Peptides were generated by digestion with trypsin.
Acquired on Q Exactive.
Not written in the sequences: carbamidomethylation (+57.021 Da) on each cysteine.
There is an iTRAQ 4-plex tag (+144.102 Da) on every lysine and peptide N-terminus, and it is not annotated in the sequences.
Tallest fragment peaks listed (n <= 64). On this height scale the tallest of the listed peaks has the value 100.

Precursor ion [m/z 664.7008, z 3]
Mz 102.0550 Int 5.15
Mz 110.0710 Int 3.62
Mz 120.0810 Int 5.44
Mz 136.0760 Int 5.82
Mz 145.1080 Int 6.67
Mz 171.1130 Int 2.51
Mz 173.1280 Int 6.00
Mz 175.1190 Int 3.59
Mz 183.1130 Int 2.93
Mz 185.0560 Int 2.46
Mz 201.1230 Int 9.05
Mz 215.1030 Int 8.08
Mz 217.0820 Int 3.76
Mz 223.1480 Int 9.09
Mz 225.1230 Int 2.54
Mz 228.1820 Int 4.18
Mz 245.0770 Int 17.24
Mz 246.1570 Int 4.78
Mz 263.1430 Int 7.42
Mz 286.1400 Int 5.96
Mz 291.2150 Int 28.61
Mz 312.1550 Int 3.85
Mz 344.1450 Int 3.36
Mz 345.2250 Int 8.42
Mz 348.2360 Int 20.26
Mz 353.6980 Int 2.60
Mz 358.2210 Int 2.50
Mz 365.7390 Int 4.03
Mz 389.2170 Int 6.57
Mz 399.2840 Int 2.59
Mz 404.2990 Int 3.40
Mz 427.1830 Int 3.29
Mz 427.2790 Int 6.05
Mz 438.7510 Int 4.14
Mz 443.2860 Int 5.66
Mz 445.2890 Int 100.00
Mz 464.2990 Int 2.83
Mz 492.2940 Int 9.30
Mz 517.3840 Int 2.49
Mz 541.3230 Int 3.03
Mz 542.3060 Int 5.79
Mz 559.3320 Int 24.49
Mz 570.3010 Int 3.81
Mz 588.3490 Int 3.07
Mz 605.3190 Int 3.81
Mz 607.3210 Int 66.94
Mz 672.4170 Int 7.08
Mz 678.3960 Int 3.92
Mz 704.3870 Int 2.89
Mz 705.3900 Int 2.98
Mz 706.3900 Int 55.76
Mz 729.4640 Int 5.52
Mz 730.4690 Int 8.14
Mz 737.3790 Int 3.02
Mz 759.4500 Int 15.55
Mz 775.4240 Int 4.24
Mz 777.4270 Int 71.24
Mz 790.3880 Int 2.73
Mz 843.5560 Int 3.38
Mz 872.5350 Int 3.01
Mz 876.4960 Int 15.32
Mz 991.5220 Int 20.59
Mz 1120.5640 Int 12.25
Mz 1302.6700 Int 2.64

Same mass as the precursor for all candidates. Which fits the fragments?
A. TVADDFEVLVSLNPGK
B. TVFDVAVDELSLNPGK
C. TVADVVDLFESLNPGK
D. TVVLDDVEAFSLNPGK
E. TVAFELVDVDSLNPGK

Candidate B. Matched b and y ions per candidate: 9 for A, 17 for B, 9 for C, 9 for D and 9 for E.

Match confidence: near certain
Peak labels: 102.0550 = immonium E | 120.0810 = immonium F | 145.1080 = whole tag | 171.1130 = internal VA | 173.1280 = internal LS-CO | 183.1130 = internal LS-H2O | 201.1230 = internal LS | 215.1030 = internal DV | 217.0820 = internal DE-CO | 223.1480 = y3++ | 245.0770 = internal DE | 246.1570 = b1+ | 286.1400 = internal DVA | 291.2150 = y1+ | 344.1450 = internal VDE | 345.2250 = b2+ | 348.2360 = y2+ | 427.2790 = y3-H2O+ | 445.2890 = y3+ | 464.2990 = a3+ | 492.2940 = b3+ | 541.3230 = y4-H2O+ | 542.3060 = y4-NH3+ | 559.3320 = y4+ | 607.3210 = b4+ | 672.4170 = y5+ | 678.3960 = a5+ | 706.3900 = b5+ | 759.4500 = y6+ | 777.4270 = b6+ | 872.5350 = y7+ | 876.4960 = b7+ | 991.5220 = b8+ | 1120.5640 = b9+ | 1302.6700 = b11-H2O+